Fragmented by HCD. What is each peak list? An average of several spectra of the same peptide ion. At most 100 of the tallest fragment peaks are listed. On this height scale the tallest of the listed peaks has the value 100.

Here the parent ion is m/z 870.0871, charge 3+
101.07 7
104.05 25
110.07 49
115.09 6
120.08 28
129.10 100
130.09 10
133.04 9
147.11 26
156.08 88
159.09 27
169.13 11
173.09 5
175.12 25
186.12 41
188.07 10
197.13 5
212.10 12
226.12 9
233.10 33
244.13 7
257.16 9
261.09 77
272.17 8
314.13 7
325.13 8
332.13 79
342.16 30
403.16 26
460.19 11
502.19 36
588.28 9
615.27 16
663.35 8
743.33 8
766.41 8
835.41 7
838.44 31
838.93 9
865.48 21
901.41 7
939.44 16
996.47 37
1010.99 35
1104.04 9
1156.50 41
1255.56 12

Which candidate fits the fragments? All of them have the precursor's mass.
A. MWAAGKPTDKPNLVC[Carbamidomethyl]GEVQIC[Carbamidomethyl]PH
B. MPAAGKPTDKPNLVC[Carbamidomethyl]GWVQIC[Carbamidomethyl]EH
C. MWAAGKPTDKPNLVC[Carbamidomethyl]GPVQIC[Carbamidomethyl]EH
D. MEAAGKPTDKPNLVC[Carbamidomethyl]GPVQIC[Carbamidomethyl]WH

D - MEAAGKPTDKPNLVC[Carbamidomethyl]GPVQIC[Carbamidomethyl]WH.

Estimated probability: 0.99
Labelled peaks: immonium Q = 101.07, immonium M = 104.05, immonium H = 110.07, immonium C(cam) = 133.04, y1 = 156.08, immonium W = 159.09, int PV-CO = 169.13, int GK = 186.12, int PV = 197.13, int PN = 212.10, a2 = 233.10, int DK = 244.13, int AGK = 257.16, b2 = 261.09, int PTD = 314.13, b3 = 332.13, y2 = 342.16, b4 = 403.16, b5 = 460.19, y3 = 502.19, b6 = 588.28, y4 = 615.27, y5 = 743.33, b16++ = 835.41, b9 = 901.41, y7 = 939.44, y8 = 996.47, y17++ = 1010.99, y9 = 1156.50, y10 = 1255.56